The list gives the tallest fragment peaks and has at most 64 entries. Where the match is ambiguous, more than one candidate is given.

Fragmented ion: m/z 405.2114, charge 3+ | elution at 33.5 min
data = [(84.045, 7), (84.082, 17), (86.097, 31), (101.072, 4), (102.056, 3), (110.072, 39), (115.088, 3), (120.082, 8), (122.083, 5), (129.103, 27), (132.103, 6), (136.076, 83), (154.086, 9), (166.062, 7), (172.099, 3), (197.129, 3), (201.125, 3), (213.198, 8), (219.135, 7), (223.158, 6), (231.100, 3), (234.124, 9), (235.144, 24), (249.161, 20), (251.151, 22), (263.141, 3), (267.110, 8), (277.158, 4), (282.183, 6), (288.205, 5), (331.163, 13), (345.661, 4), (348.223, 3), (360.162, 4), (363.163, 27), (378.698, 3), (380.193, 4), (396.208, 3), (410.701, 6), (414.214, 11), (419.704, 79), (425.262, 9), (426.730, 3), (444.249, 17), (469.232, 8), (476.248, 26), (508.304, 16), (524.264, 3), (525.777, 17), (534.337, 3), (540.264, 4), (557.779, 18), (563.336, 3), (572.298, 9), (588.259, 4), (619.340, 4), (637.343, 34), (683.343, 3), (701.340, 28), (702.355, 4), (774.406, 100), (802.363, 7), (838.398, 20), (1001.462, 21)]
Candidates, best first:
1) VYLHEM[Oxidation]HRI	99%
Mods: oxidation on M6
Calculated monoisotopic mass: 1212.6074 Da
Matched intensity: 73%
Bonds covered: 8 of 8
From protein: Microtubule-associated protein 9 (MAP9, Q49MG5)
Residues: 438-446
Organism: Homo sapiens
Neutral mass: 1212.612 Da
Order not fixed by the main ion series: none
Peak labels: imm. E-H2O = 84.05, imm. L/I = 86.10, imm. E = 102.06, imm. H = 110.07, y1 = 132.10, imm. Y = 136.08, internal LH-CO = 223.16, a2 = 235.14, internal YL-CO = 249.16, internal LH = 251.15, b2 = 263.14, internal HE = 267.11, internal YL = 277.16, y2 = 288.21, a3 = 348.22, internal LHE = 380.19, y6-H2O²⁺ = 410.70, internal YLH = 414.21, y6²⁺ = 419.70, y3 = 425.26, y7-CH4SO²⁺ = 444.25, y7²⁺ = 476.25, y4-CH4SO = 508.30, y8-CH4SO²⁺ = 525.78, y8²⁺ = 557.78, y4 = 572.30, y5-CH4SO = 637.34, y5-H2O = 683.34, y5 = 701.34, y6-CH4SO = 774.41, y6 = 838.40

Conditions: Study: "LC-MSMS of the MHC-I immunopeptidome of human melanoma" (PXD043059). This sample is of Homo sapiens origin. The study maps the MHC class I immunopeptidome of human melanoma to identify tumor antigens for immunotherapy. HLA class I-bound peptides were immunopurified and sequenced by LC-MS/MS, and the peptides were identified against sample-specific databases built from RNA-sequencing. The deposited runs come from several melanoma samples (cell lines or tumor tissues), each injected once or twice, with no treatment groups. Experimental condition: extract: MHC class I immunoprecipitated peptides. Data were acquired on peptides that had not been treated with a protease. These spectra were measured on orbitrap.